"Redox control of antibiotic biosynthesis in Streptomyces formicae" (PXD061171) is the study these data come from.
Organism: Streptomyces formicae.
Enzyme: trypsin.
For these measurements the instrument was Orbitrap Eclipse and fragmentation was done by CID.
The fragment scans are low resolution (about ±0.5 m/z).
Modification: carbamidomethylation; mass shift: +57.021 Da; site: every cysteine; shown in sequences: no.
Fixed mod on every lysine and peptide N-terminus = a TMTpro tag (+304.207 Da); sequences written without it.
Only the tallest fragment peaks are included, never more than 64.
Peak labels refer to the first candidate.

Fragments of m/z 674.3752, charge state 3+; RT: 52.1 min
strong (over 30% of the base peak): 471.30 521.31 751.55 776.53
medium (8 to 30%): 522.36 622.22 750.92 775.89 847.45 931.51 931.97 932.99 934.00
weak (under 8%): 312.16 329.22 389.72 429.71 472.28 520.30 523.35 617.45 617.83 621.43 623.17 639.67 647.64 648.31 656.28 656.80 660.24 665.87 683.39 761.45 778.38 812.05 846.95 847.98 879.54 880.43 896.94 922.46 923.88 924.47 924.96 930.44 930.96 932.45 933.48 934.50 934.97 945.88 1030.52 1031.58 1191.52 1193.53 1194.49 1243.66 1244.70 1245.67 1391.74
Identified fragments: 471.30 -> y(5) | 879.54 -> y(9) | 1243.66 -> y(13) | 750.92 -> y(15) 2+ | 521.31 -> b(2) | 389.72 -> b(4) 2+ | 775.89 -> b(12) 2+ | 846.95 -> b(14) 2+ | 622.22 -> b(3) or y(13) 2+ | 472.28 -> y(5) 13C | 522.36 -> b(2) 13C | 880.43 -> y(9) 13C
Suggested sequence: TDTRPPVAPVPDAAPGR
Probability: 0.99
Precursor error: +0.6 ppm; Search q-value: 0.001; Residues the ladder does not order: T1-D2, T3-R4, P5-A8, P9-D12, P15-R17